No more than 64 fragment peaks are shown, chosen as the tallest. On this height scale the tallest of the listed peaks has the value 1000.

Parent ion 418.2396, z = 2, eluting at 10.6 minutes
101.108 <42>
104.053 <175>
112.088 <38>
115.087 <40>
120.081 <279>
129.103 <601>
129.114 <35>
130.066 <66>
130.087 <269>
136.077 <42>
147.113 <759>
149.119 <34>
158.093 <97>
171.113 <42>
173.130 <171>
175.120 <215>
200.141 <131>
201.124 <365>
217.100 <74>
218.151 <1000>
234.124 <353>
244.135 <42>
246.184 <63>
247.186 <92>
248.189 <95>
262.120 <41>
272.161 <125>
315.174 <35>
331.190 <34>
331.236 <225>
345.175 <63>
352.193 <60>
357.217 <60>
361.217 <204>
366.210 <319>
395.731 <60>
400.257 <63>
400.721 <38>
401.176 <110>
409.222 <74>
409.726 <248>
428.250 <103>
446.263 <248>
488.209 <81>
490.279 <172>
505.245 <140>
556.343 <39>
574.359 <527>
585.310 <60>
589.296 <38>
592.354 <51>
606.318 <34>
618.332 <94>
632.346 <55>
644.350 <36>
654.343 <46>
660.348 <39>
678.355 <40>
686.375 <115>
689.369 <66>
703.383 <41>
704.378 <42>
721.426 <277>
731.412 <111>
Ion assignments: K immonium at 101.108; F immonium at 120.081; y1-18 at 129.103; y1-17 at 130.087; y1 at 147.113; y2-18 at 200.141; y2-17 at 201.124; y2 at 218.151; a2 at 234.124; b2 at 262.120; y3 at 331.236; KDI internal at 357.217; y6(2+) at 361.217; p-17(2+) at 409.726; y4-18 at 428.250; y4 at 446.263; b4 at 505.245; y5-18 at 556.343; y5 at 574.359; b5 at 618.332; b6 at 689.369; y6 at 721.426
Leading candidate: NFKDIAK, high
Formula: C38H62N10O11
Calculated monoisotopic mass: 834.4600 Da
Mass error: +5.6 ppm
Explained intensity: 65%
Cleavages seen: 6 of 6
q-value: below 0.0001
From protein: Translation initiation factor 2 subunit beta (eif2b, Q6M0H3)
Residues whose order the peaks leave open: none

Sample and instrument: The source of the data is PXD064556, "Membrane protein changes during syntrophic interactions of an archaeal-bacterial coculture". Species listed for the study: Nitratidesulfovibrio vulgaris str. Hildenborough and Methanococcus maripaludis S2. The enzyme used for digestion was trypsin. Fragmentation by HCD; spectra measured on Orbitrap Exploris 480.